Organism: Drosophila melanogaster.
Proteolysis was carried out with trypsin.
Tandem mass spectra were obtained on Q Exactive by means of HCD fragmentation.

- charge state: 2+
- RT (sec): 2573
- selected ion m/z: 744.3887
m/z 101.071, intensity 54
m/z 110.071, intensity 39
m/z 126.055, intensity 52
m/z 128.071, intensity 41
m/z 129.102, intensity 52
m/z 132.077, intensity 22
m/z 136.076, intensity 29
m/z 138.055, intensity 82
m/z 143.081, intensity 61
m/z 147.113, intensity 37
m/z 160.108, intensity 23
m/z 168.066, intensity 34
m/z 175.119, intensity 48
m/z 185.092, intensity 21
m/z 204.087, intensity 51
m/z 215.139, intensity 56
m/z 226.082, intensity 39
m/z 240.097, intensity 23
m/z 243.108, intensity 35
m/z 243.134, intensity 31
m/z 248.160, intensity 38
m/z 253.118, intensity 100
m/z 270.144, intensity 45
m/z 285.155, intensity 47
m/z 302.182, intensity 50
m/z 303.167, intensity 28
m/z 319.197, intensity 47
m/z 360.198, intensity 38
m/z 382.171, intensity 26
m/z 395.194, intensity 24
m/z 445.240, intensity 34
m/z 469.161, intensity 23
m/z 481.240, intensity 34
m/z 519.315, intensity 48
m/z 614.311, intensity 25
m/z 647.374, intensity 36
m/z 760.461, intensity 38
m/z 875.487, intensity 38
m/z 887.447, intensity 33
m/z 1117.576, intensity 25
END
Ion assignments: 147.113 is y_1, 248.160 is y_2, 319.197 is y_3, 519.315 is y_5, 647.374 is y_6, 760.461 is y_7, 875.487 is y_8, 1117.576 is y_10, 243.134 is b_2, 129.102 is y_1-H2O, 614.311 is y_11-H2O^2+, 215.139 is a_2, 101.071 is Q immonium
Best match: LEQNQDIQSLATK
Chance of being right: 99%
Calculated mass: 1486.7627 Da
Matched intensity: 33%
Bond coverage: 9 of 12
Measured neutral mass: 1486.763 Da
Order not shown by the fragments: L1-E2, N4-Q5, S9-L10